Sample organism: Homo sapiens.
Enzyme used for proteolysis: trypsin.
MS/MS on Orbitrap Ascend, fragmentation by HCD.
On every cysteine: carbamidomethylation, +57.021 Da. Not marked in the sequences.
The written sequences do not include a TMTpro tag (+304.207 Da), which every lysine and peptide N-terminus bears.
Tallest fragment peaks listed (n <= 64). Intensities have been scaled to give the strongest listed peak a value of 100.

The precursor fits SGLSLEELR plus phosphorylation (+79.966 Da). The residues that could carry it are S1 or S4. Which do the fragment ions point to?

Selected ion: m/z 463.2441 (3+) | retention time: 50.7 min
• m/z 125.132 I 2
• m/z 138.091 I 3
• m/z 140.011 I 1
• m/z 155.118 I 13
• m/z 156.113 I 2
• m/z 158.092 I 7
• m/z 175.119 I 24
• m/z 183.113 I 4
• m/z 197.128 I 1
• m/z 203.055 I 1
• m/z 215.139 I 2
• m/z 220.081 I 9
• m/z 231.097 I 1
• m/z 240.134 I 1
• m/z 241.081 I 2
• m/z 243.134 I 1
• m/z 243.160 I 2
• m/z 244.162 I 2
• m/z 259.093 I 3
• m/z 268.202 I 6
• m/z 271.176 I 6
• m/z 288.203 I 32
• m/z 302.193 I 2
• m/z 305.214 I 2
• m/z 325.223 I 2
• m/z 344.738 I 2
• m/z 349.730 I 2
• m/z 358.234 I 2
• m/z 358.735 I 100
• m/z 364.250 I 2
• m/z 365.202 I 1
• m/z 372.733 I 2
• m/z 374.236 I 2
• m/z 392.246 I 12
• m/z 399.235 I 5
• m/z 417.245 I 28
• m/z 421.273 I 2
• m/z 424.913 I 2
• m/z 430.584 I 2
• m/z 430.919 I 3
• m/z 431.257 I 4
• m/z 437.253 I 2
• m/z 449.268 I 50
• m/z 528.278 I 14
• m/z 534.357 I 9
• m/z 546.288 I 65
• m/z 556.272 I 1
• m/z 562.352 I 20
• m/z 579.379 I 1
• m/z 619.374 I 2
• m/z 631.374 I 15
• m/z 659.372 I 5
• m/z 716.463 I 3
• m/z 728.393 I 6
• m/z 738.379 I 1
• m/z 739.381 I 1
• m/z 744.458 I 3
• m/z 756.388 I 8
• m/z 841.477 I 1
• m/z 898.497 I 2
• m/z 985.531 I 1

Modification site S4, peptide SGLS(ph)LEELR. When tested against b1 at 392.246, b2 at 449.268 and b3 at 562.352, the placement at S4 holds and the placement at S1 does not.

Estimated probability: 99%
Identified fragments: y4 = 546.288, b2 = 449.268, y2 = 288.203, y3 = 417.245, y1 = 175.119, b3 = 562.352, b4-H3PO4 = 631.374, y4-H2O = 528.278, b1 = 392.246, a3 = 534.357, y1-NH3 = 158.092, y6-H3PO4 = 728.393, y2-NH3 = 271.176, y5 = 659.372, y3-H2O = 399.235, b2-H2O = 431.257, b5-H3PO4 = 744.458, p-H3PO4^3+i = 430.919, internal EE = 259.093, a2 = 421.273, intact tag = 305.214, p-H3PO4^3 = 430.584, y8-H3PO4 = 898.497, internal LE-CO = 215.139, internal EE-H2O = 241.081, a1 = 364.250, y7-H3PO4 = 841.477, internal LE = 243.134, internal EE-CO = 231.097